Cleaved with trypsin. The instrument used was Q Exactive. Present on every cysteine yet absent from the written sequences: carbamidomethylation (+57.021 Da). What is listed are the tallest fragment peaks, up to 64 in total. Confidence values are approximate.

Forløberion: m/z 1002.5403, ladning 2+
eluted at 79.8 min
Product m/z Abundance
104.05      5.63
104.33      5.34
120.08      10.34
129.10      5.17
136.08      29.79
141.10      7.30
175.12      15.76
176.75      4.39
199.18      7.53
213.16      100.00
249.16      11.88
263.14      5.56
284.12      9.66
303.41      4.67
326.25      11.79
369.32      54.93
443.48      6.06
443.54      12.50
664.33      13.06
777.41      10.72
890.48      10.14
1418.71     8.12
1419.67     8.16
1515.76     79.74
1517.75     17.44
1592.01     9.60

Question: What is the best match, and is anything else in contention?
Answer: VLIYPADDNLLIWTAMR, very strong

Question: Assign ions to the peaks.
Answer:
imm M: 104.05
imm Y: 136.08
y1: 175.12
b2: 213.16
PAD internal: 284.12
b3: 326.25
y5: 664.33
y6: 777.41
y7: 890.48
y12: 1418.71
y13: 1515.76

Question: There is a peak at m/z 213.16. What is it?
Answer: The signal at m/z 213.16 is annotated b2: the first 2 residues (VL), charge 1+.